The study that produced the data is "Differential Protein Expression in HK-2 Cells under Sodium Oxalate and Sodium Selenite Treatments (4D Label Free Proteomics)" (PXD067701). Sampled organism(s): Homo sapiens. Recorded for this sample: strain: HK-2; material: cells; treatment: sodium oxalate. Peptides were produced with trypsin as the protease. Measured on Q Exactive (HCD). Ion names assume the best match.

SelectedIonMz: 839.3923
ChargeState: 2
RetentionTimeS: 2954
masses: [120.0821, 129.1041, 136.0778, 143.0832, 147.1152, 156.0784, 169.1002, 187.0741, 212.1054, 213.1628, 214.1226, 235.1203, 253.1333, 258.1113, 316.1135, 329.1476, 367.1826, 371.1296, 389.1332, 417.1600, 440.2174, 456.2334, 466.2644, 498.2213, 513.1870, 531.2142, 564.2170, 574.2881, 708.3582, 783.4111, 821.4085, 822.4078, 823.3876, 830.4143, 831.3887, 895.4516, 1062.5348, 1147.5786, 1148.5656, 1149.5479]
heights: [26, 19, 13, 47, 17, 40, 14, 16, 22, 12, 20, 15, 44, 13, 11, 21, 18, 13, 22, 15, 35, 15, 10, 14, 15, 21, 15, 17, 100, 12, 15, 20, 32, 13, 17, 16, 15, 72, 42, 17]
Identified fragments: 156.0784 y1, 253.1333 y2, 367.1826 y3, 498.2213 y4, 708.3582 y6, 823.3876 y7, 1147.5786 y10, 574.2881 y10²⁺, 143.0832 b2, 214.1226 b3, 329.1476 b4, 531.2142 b6, 235.1203 y2-H2O, 187.0741 internal-AD, 212.1054 internal-PN, 258.1113 internal-AAD, 389.1332 internal-ADSD, 440.2174 internal-DPNL, 456.2334 internal-PLMN
Candidate sequences:
- AAADSDPNLDPLMNPH (99%)
Modified residues: none; Chemical formula: C70H108N20O26S; Calculated monoisotopic mass: 1676.7464 Da; Error: +14.1 ppm; Explained intensity: 63%; Cleavages seen: 10 of 15; Protein: Zinc finger protein-like 1 (ZFPL1, O95159); Position in protein: 289-304